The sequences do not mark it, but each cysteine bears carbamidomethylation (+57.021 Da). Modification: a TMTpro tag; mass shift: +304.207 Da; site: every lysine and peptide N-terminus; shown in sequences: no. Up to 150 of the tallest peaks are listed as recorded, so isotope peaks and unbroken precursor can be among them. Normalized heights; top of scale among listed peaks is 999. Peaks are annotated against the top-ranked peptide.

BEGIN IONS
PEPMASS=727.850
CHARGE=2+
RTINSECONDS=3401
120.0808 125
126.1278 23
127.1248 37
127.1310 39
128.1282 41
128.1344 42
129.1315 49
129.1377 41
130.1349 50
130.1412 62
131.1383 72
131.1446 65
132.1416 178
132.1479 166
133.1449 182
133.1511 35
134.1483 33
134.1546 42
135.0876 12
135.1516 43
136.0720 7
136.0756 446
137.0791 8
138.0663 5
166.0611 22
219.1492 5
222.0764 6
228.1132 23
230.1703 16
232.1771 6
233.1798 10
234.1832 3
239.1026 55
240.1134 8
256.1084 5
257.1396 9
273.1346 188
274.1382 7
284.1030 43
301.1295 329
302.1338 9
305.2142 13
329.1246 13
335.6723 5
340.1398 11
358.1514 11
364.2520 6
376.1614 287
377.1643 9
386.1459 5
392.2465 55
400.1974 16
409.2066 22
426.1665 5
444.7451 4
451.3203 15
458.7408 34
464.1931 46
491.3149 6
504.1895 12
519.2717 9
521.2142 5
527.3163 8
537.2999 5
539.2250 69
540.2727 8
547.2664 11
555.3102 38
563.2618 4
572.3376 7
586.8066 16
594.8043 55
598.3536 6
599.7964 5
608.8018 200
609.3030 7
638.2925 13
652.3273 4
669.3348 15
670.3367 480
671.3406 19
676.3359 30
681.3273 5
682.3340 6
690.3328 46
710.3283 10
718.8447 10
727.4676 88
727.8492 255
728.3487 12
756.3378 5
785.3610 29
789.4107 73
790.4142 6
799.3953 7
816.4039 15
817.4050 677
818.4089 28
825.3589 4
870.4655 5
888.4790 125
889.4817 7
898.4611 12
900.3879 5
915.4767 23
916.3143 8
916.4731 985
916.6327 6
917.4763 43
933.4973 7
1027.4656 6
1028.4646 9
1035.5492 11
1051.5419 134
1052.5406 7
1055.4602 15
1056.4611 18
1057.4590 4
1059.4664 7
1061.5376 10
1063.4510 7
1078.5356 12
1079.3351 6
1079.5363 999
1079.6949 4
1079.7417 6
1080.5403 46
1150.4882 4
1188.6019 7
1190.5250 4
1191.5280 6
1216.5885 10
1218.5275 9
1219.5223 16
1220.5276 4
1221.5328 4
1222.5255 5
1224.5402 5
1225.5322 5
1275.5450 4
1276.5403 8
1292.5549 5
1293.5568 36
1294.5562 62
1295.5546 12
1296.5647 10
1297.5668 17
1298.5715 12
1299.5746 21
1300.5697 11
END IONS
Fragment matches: 239.1026 = y2 +YG; 376.1614 = y3 +H; 539.2250 = y4 +Y; 638.2925 = y5 +V; 785.3610 = y6 +F; 900.3879 = y7 +D; 1063.4510 = y8 +Y; 392.2465 = b1 +S; 555.3102 = b2 +Y; 670.3367 = b3 +D; 817.4050 = b4 +F; 916.4731 = b5 +V; 1079.5363 = b6 +Y; 1216.5885 = b7 +H; 608.8018 = b7++; 690.3328 = b8++ +Y; 358.1514 = y3-H2O; 521.2142 = y4-H2O; 537.2999 = b2-H2O; 652.3273 = b3-H2O; 799.3953 = b4-H2O; 898.4611 = b5-H2O; 599.7964 = b7-H2O++; 681.3273 = b8-H2O++; 364.2520 = a1; 527.3163 = a2; 789.4107 = a4; 888.4790 = a5; 1051.5419 = a6; 1188.6019 = a7; 718.8447 = precursor-H2O++; 727.8492 = precursor++; 273.1346 = int. YH-CO; 301.1295 = int. YH; 400.1974 = int. VYH; 426.1665 = int. YDF; 464.1931 = int. YHY; 547.2664 = int. FVYH; 563.2618 = int. VYHY; 120.0808 = imm F; 136.0756 = imm Y; 305.2142 = cleaved tag; 126.1278 = tag reporter; 127.1248 = tag reporter; 127.1310 = tag reporter; 128.1282 = tag reporter; 128.1344 = tag reporter; 129.1315 = tag reporter; 129.1377 = tag reporter; 130.1349 = tag reporter; 130.1412 = tag reporter; 131.1383 = tag reporter; 131.1446 = tag reporter; 132.1416 = tag reporter; 132.1479 = tag reporter; 133.1449 = tag reporter; 133.1511 = tag reporter; 134.1483 = tag reporter; 134.1546 = tag reporter; 135.1516 = tag reporter; 137.0791 = imm Y iso1; 274.1382 = int. YH-CO iso1; 302.1338 = int. YH iso1; 377.1643 = y3 iso1; 609.3030 = b7++ iso1; 671.3406 = b3 iso1; 728.3487 = precursor++ iso1; 790.4142 = a4 iso1; 818.4089 = b4 iso1; 889.4817 = a5 iso1; 917.4763 = b5 iso1; 1052.5406 = a6 iso1; 1080.5403 = b6 iso1
Ranking:
* SYDFVYHYG	near certain, 99%
Matched intensity: 88%; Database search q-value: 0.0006; Protein's organism: Mus musculus; Observed mass: 1453.685 Da; Stretches of unproven order: none

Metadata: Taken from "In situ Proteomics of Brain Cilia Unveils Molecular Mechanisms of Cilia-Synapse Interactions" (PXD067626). The sample under study is from Mus musculus. Proteins were subjected to digestion with trypsin. Precursor fragmentation: HCD.